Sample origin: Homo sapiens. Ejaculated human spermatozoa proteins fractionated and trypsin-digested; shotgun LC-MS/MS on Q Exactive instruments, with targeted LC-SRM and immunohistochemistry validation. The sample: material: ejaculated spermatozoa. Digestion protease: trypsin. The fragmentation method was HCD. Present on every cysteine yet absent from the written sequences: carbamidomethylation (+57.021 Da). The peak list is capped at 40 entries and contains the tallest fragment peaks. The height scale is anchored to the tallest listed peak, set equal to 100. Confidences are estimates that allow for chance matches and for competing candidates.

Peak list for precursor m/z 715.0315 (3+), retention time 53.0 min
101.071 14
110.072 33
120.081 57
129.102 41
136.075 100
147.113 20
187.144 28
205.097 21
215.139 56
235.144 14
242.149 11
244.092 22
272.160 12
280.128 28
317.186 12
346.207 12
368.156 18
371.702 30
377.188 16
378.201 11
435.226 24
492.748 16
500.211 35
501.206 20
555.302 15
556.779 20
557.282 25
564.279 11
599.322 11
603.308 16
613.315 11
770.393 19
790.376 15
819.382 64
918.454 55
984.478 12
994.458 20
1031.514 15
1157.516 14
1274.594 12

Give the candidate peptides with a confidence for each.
{"HKFGSNVVDQLVSEEQAQK": "near certain"}

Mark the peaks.
819.382 [y(7)] | 120.081 [imm(F)] | 918.454 [y(8)] | 129.102 [y(1)-H2O] | 110.072 [imm(H)] | 557.282 [b(5)] | 244.092 [int DQ] | 205.097 [int FG] | 147.113 [y(1)] | 556.779 [b(10)++] | 770.393 [b(7)] | 603.308 [y(5)] | 492.748 [b(9)++] | 377.188 [b(7)-NH3++] | 101.071 [imm(Q)] | 984.478 [b(9)] | 346.207 [y(3)] | 613.315 [b(11)++] | 242.149 [int QL]